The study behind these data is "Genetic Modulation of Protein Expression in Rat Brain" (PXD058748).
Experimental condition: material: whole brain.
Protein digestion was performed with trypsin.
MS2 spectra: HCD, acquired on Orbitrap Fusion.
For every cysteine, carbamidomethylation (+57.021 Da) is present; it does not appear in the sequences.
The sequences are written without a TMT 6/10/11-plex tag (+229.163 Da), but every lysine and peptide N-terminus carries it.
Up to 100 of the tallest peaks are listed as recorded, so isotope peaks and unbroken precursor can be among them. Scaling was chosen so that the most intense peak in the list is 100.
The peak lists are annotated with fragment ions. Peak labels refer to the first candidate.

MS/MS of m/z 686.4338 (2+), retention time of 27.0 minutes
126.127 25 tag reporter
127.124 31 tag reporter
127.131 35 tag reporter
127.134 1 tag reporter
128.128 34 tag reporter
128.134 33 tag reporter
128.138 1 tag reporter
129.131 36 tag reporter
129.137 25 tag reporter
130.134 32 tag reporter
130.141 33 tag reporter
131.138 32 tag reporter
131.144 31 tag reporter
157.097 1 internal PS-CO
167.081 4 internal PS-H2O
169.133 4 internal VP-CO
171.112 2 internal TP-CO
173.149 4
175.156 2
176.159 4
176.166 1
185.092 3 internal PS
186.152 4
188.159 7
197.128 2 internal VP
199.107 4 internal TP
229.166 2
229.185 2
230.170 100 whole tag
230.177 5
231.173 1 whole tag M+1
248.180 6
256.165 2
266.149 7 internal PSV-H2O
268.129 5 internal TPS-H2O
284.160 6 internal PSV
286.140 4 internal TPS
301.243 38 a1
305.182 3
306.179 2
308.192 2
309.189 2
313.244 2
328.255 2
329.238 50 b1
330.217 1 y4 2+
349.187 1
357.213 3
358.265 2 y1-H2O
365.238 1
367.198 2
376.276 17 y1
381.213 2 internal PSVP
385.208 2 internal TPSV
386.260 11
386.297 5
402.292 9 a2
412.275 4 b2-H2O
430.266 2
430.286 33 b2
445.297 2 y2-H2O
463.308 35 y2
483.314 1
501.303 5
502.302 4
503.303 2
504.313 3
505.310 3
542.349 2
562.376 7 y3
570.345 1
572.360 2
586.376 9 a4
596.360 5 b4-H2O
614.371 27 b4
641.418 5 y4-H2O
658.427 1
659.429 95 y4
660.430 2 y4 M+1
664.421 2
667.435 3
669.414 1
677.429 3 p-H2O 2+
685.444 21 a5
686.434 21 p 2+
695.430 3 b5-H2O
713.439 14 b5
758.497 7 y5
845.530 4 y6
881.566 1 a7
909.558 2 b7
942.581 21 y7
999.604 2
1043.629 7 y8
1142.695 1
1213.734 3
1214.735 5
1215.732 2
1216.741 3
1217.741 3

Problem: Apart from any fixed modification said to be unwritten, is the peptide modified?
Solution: Modifications to report: none.

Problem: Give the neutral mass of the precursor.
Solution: 1370.853 Da = 2 × (m/z − 1.00728).

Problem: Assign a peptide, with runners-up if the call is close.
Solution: VTPSVPVSK [firm, 99%]

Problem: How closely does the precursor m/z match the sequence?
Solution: Expected m/z 686.4342; deviation -0.6 ppm.

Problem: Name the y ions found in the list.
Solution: y1, y2, y3, y4, y5, y6, y7 and y8.

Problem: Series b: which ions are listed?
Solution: b1, b2, b4, b5 and b7.

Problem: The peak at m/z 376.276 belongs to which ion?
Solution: Assignment for m/z 376.276: y1, i.e. the last residue (K), charge 1+.